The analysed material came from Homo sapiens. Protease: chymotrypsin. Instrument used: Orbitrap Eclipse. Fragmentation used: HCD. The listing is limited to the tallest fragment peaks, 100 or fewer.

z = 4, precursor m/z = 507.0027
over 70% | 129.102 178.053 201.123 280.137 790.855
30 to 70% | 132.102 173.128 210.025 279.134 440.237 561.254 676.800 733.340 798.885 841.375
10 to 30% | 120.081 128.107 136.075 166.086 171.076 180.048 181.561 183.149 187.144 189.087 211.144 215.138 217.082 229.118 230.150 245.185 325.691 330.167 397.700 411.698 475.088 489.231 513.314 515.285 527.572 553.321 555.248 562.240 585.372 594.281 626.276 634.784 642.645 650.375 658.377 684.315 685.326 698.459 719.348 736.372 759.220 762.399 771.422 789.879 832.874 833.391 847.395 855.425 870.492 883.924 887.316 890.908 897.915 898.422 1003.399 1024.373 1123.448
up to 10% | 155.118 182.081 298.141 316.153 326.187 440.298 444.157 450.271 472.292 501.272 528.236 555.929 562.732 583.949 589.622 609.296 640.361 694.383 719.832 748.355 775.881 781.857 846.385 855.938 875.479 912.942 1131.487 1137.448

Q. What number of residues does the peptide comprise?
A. The peptide has 17 residues.

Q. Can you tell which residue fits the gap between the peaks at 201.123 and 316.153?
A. Subtraction gives 115.030, which matches the residue mass of aspartate (D) (115.027).

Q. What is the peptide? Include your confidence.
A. VTDLTKVHKEC(cam)C(cam)HGDLL (very high)

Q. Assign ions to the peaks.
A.
b2	201.123
a2	173.128
y1	132.102
y13 2+	798.885
b14 2+	833.391
b15 3+	594.281
b15 2+	890.908
int(TDL)	330.167
b6	658.377
y13-H2O 2+	789.879
y10-NH3 2+	626.276
y16 3+	642.645
y8	1003.399
y10 2+	634.784
y2	245.185
y14 2+	855.425
y11 2+	684.315
b3-H2O	298.141
y9	1131.487
b6-H2O	640.361
b3	316.153
y12 2+	748.355
y15 2+	912.942
b14 3+	555.929